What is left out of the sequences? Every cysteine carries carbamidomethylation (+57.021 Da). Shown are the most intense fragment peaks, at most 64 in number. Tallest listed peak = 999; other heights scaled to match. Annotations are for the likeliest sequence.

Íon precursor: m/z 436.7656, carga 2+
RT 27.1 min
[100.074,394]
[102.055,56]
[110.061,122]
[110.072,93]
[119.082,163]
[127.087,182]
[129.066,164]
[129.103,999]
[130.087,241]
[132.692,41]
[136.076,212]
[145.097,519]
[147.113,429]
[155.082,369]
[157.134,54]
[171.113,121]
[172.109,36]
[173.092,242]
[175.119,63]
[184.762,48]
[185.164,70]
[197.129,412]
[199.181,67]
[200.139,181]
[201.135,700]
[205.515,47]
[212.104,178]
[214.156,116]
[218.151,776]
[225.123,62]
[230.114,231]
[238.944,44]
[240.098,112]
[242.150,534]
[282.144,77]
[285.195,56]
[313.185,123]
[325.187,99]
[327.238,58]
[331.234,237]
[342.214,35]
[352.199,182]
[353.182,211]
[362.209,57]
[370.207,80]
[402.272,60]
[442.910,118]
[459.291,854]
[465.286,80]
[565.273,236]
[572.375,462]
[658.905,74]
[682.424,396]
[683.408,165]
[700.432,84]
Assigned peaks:
ion	m/z
y1-18	129.103
y1-17	130.087
a2	145.097
y1	147.113
b2-18	155.082
b2	173.092
y2-18	200.139
y2	218.151
int IGA	242.150
int GAIA	313.185
y3	331.234
int QIGA	370.207
y4	402.272
y5	459.291
y6	572.375
y7-17	683.408
y7	700.432
Call: ATQIGAIAK [99%]
PTMs: none
Elemental formula: C38H69N11O12
Calculated monoisotopic mass: 871.5127 Da
Matched intensity: 54%
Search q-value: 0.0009
Stretches of unproven order: A1-T2

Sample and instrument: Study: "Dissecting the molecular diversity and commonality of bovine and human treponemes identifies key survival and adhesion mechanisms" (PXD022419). Conditions of this sample: material: cell pellet. The protein sample was treated with trypsin for digestion. The instrument in this experiment was Q Exactive.